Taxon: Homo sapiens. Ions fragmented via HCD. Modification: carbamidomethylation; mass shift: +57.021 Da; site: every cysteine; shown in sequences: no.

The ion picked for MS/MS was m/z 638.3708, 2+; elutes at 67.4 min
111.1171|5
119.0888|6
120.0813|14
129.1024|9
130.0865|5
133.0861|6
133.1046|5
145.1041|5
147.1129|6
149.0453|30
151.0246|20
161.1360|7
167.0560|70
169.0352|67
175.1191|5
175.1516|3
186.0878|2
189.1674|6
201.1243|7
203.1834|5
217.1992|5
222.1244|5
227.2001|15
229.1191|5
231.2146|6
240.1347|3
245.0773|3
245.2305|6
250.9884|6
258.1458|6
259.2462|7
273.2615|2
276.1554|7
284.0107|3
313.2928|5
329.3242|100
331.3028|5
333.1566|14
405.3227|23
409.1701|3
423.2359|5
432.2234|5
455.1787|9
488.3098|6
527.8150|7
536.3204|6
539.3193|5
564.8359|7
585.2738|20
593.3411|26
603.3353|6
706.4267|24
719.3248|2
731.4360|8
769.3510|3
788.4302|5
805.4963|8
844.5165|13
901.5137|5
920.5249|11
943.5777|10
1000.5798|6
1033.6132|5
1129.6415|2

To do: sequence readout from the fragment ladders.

The neutral mass calculated from the precursor m/z 638.3708 and charge 2+ is 1274.727 Da.

y series (read from the C-terminus; start 19.018, water plus a proton):
y1 147.1129: +128.0951 = K
y2 276.1554: +129.0425 = E
y4 488.3098: +212.1544 = possibly L/I + V (order not shown)
y5 603.3353: +115.0255 = D
y6 731.4360: +128.1007 = K
y7 844.5165: +113.0805 = L/I
y8 943.5777: +99.0612 = V
Between the last y ion and the whole peptide (MH+): 332.16 = a gap (residues unknown)

b ions, from the N-terminus, starting at a proton (1.007):
b ion 333.1566: +332.1493 = a gap (residues unknown)
b ion 432.2234: +99.0668 = V
b ion 788.4302: +356.2068 = a gap (residues unknown)
b ion 901.5137: +113.0835 = L/I
b ion 1000.5798: +99.0661 = V
b ion 1129.6415: +129.0617 = E
Remaining mass between the last b ion and MH+ - H2O: 128.08 = K

Result: <332.1493>VLKDLVEK, incomplete where a mass is shown. L = Leu or Ile.

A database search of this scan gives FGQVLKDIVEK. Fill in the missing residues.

332.1493: FGQ, 332.148 by calculation
Peptide mass: 1274.723 Da (calculated).

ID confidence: 99%
Peak identities: 120.0813 -> imm F; 129.1024 -> y1-H2O; 130.0865 -> y1-NH3; 147.1129 -> y1; 258.1458 -> y2-H2O; 276.1554 -> y2; 333.1566 -> b3; 432.2234 -> b4; 488.3098 -> y4; 527.8150 -> y9-NH3++; 536.3204 -> y9++; 564.8359 -> y10++; 603.3353 -> y5; 731.4360 -> y6; 788.4302 -> b7; 844.5165 -> y7; 901.5137 -> b8; 943.5777 -> y8; 1000.5798 -> b9; 1129.6415 -> b10